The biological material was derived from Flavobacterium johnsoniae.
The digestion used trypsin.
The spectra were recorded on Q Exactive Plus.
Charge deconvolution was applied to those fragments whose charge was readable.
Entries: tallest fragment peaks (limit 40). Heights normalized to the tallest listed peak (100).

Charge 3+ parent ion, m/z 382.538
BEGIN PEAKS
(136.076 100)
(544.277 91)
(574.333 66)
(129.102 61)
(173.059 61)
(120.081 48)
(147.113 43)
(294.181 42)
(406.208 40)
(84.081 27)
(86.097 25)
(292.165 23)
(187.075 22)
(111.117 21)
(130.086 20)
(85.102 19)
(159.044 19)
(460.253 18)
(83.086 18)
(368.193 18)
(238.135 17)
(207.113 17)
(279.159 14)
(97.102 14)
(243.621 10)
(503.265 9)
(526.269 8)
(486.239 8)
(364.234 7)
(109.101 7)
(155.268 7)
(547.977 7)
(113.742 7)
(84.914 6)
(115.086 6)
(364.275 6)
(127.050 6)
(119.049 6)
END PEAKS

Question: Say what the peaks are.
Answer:
136.076	Imm-Y
544.277	y4
129.102	y1-H2O
120.081	Imm-F
147.113	y1
294.181	y2
406.208	b3
84.081	Imm-K-NH3
292.165	b2
130.086	y1-NH3
243.621	b4-NH3²⁺
503.265	b4
526.269	y4-H2O
486.239	b4-NH3

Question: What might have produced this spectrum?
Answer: YKNPVYSFK (confidence 99%)

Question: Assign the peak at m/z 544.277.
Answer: The peak at m/z 544.277 belongs to y4, i.e. the last 4 residues (YSFK), charge 1+.

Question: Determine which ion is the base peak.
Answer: m/z 136.076 is due to Imm-Y, that is, the immonium ion of tyrosine.

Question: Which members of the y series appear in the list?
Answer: y1, y2 and y4.

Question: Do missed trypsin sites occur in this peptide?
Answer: 1 altogether: after K2.